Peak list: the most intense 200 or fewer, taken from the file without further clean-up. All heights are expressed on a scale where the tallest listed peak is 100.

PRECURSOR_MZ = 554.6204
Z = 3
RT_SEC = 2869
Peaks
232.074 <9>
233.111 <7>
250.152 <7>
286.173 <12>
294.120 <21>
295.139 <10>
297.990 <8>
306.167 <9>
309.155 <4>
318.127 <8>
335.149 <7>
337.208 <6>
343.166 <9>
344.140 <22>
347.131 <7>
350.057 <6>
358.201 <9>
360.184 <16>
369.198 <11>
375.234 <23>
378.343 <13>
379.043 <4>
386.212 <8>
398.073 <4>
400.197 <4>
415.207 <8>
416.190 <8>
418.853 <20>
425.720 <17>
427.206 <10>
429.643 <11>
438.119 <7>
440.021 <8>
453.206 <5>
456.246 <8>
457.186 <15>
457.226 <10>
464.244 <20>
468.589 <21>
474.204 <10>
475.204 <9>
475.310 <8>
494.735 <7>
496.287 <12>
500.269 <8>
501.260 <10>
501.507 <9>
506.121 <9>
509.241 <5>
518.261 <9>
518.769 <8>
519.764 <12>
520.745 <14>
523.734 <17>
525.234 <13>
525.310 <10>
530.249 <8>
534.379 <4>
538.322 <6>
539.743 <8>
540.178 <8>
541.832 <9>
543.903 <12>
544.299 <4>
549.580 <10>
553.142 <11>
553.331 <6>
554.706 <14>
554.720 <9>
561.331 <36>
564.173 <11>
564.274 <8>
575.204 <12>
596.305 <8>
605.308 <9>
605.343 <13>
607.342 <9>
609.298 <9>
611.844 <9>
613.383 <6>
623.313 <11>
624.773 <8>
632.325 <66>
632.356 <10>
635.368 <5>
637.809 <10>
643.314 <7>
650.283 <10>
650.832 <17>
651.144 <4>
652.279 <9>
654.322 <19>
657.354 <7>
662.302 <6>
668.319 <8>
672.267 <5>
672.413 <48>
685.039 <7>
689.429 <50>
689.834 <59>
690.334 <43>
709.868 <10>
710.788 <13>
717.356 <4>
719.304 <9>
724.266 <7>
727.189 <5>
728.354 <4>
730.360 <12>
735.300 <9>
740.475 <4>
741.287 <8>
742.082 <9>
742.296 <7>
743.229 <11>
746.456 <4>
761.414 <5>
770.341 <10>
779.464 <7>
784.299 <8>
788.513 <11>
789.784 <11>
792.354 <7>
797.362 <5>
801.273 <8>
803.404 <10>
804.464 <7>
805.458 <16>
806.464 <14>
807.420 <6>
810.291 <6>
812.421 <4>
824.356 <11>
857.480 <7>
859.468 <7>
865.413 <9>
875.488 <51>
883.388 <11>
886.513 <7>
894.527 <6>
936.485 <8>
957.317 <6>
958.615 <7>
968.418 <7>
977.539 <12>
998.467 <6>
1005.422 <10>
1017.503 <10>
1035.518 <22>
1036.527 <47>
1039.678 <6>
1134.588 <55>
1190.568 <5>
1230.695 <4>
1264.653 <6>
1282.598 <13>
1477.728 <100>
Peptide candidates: {"ALVDEVC[Carbamidomethyl]ADKSVLSR": "99%"}
Modified residues: carbamidomethylation on C7
Formula: C69H120N20O25S
Theoretical neutral mass: 1660.8454 Da
Precursor error: -3.6 ppm
Explained intensity: 31%
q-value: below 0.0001
Annotated peaks: y3+ (375.234), y5+ (561.331), y6+ (689.429), y7+ (804.464), y8+ (875.488), y9+ (1035.518), y9++ (518.261), y10+ (1134.588), y11++ (632.325), y12++ (689.834), y13+ (1477.728), y3-NH3+ (358.201), y5-NH3+ (544.299), y8-H2O+ (857.480), y9-H2O+ (1017.503), y11-H2O++ (623.313), y13-H2O++ (730.360), int LVDE (457.226), y12++ iso1 (690.334)

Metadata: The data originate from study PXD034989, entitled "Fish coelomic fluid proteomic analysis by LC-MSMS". Proteins were subjected to digestion with trypsin. Instrument: timsTOF Pro.